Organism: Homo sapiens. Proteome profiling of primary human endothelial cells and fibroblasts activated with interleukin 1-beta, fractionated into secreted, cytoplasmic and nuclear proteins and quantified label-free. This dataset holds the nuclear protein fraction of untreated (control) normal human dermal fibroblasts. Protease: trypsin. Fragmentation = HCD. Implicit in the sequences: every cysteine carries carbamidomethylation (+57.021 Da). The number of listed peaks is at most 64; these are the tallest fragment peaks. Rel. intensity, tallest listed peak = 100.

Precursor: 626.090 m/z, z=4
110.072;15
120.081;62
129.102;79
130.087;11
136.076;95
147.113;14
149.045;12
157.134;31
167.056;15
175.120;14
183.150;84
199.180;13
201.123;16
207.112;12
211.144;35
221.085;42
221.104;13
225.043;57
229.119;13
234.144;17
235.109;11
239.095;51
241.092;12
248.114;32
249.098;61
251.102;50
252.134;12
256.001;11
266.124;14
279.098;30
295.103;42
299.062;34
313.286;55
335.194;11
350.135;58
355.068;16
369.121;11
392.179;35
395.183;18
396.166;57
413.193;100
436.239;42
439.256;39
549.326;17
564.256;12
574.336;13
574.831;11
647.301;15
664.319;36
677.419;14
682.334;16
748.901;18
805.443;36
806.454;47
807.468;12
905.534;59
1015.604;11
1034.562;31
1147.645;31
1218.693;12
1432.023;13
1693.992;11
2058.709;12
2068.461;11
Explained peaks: y1 +K at 147.113, y2 +S at 234.144, y3 +T at 335.194, y4 +T at 436.239, y5 +I at 549.326, y6 +K at 677.419, y7 +E at 806.454, y8 +V at 905.534, y9 +E at 1034.562, y10 +L at 1147.645, y10++ at 574.336, y11 +A at 1218.693, y13++ +DY at 748.901, y14++ +L at 805.443, b2 +QH at 266.124, b3 +F at 413.193, b6 +PAT at 682.334, y1-H2O at 129.102, y1-NH3 at 130.087, b2-H2O at 248.114, b2-NH3 at 249.098, b3-H2O at 395.183, b3-NH3 at 396.166, b5-NH3 at 564.256, b6-H2O at 664.319, internal PL-CO at 183.150, internal LD-CO at 201.123, internal YA-CO at 207.112, internal PL at 211.144, internal LD at 229.119, internal YA at 235.109, internal DY-CO at 251.102, internal DY at 279.098, internal DYA at 350.135, internal LDY at 392.179, internal PLLD at 439.256, imm. H at 110.072, imm. F at 120.081, imm. Y at 136.076
Top hit: QHFPATPLLDYALEVEKITTSK, almost certain
Modified residues: none | Elemental formula: C115H181N27O35 | Calculated mass: 2500.3213 Da | Explained intensity: 72% | Bonds covered: 16 of 21 | Neutral mass: 2500.331 Da